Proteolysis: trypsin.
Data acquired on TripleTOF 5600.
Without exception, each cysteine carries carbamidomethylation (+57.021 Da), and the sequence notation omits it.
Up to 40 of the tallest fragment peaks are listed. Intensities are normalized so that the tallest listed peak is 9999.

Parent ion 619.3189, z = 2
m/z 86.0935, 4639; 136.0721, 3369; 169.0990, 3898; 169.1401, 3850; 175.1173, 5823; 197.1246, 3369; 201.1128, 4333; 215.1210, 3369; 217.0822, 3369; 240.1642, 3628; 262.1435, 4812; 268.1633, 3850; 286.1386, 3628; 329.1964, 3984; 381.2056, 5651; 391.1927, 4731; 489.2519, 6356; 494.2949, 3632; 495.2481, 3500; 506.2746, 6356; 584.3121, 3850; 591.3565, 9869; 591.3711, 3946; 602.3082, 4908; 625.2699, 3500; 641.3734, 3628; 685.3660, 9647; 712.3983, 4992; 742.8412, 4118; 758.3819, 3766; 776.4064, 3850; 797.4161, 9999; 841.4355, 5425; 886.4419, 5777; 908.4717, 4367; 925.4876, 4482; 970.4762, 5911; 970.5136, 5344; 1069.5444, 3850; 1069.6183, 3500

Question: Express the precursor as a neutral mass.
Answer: 1236.623 Da, from (m/z − 1.00728) × 2.

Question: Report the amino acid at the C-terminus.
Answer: Lysine (K)

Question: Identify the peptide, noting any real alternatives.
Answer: APVEEAFLYAK (prob. 0.99)

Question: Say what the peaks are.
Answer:
y3: 381.2056
y4: 494.2949
y5: 641.3734
y6: 712.3983
y7: 841.4355
y8: 970.4762
y9: 1069.5444
b2: 169.0990
b3: 268.1633
a3: 240.1642
imm L/I: 86.0935
imm Y: 136.0721

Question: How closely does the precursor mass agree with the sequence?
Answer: Taking 619.3268 as the calculated m/z, the error equals -12.7 ppm.

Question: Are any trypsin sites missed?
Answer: Zero.